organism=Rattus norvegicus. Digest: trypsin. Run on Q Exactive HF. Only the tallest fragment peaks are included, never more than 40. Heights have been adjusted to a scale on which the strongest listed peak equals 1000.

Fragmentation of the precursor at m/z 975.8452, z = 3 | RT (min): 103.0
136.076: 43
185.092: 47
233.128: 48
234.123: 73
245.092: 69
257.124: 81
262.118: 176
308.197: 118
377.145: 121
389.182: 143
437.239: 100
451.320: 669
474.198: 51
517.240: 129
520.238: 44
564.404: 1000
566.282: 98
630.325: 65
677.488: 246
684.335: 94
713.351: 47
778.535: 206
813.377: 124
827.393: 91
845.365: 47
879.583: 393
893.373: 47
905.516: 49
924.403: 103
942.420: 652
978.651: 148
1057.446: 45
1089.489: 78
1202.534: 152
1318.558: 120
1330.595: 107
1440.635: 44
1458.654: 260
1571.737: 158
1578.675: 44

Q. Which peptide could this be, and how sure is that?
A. NFDPPIEEFNDPYQQLVTTLIK[TMTpro] (99%)

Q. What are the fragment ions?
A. 136.076 = Imm-Y; 234.123 = a(2); 245.092 = b(2)-NH3; 257.124 = QQ internal; 262.118 = b(2); 308.197 = PPI internal; 377.145 = b(3); 389.182 = PYQ internal; 437.239 = PPIE internal; 451.320 = y(1); 474.198 = b(4); 517.240 = PYQQ internal; 564.404 = y(2); 566.282 = PPIEE internal; 630.325 = PYQQL internal; 677.488 = y(3); 684.335 = b(6); 713.351 = PPIEEF internal; 778.535 = y(4); 813.377 = b(7); 879.583 = y(5); 924.403 = b(8)-H2O; 942.420 = b(8); 978.651 = y(6); 1089.489 = b(9); 1318.558 = b(11); 1578.675 = b(13)

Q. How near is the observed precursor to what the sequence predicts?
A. Theoretical m/z 975.8450; mass error +0.2 ppm.

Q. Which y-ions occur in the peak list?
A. y1, y2, y3, y4, y5 and y6.

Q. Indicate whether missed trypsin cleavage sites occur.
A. No, none.

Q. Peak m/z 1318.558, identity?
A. The ion at m/z 1318.558 is b(11), corresponding to the first 11 residues (NFDPPIEEFND), charge 1+.